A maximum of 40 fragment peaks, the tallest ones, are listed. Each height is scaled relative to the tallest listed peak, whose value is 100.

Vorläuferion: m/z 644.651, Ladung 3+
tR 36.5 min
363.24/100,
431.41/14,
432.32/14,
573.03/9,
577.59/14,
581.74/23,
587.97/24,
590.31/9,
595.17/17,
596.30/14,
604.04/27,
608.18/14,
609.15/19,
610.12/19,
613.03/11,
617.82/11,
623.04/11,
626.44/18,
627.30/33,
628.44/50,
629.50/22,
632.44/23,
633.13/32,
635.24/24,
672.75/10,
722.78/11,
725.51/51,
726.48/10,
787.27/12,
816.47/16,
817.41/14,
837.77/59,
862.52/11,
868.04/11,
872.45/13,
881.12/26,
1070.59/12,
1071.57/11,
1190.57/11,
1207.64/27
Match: NGSTEVRPGGDHPPGEVAR
Assignment confidence: confident, 99%
Chemical formula: C79H126N28O29
Explained intensity: 52%
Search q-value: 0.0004
Protein match: LIM domain and actin binding 1 (LIMA1, A0A8C0PHB9)
Protein positions: 92-110
Taxon: Canis lupus
Order taken from the database: N1-G2, P8-D11, P14-R19
Peaks accounted for: 363.24: y7^2+; 587.97: y17^3+; 595.17: y12^2+; 628.44: y6; 629.50: y6 13C; 672.75: y13^2+; 722.78: y14^2+; 725.51: y7; 726.48: y7 13C; 787.27: y15^2+; 837.77: y16^2+; 862.52: y8; 881.12: y17^2+; 1070.59: b11; 1207.64: b12

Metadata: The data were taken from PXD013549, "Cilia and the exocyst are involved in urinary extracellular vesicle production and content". This one is from Canis lupus familiaris. The study asks how the exocyst subunit Exoc5, needed for ciliogenesis, affects the number and protein content of extracellular vesicles released by kidney tubule (MDCK) cells. Vesicles from control, Exoc5 knockdown and EXOC5 overexpressing MDCK cells, each in triplicate, were analysed by shotgun proteomics. EVs from conditioned medium isolated by differential ultracentrifugation (143,000 x g); reduced, alkylated, trypsin-digested with deoxycholate, Strata-X cleanup; nano-LC C18 5–50% acetonitrile gradient on Orbitrap Elite. The sample: strain: MDCK; material: extracellular vesicles from conditioned medium; medium: MEM with 5% exosome-depleted FBS; extract: ultracentrifugation pellet, tryptic digest. The digesting enzyme was trypsin. Acquisition was done on LTQ Orbitrap Elite. Expect fragment mass errors of up to 0.5 m/z.